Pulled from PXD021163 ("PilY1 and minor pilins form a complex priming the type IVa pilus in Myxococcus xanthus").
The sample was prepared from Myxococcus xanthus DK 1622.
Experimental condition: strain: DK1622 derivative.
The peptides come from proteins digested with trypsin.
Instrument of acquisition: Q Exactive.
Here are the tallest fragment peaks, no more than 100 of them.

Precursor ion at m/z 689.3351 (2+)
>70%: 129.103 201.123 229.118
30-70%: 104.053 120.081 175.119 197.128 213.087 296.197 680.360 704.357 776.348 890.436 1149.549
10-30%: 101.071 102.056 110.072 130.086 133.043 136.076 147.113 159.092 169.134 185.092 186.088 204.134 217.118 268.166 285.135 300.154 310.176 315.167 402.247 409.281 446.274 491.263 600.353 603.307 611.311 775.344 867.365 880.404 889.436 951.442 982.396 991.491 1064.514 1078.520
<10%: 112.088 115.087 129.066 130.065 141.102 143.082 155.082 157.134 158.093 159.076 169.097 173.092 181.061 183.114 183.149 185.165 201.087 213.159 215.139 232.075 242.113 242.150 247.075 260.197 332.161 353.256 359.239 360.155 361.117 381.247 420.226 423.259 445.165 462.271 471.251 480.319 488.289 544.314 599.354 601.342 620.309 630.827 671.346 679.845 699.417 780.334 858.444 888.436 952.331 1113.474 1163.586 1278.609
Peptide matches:
* VEASTWTDEALR: 99%
Chemical formula: C59H92N16O22 | Mass error: -1.1 ppm | Matched intensity: 31% | Protein: Nonribosomal peptide synthetase (MXAN_4002, Q1D591) | Organism: Myxococcus xanthus | Order taken from the database: A10-L11
Ions assigned:
175.119 → y1
359.239 → y3
488.289 → y4
603.307 → y5
704.357 → y6
890.436 → y7
991.491 → y8
1078.520 → y9
1149.549 → y10
1278.609 → y11
229.118 → b2
300.154 → b3
158.093 → y1-17
471.251 → y4-17
201.123 → a2
102.056 → imm E
112.088 → imm R-17
159.092 → imm W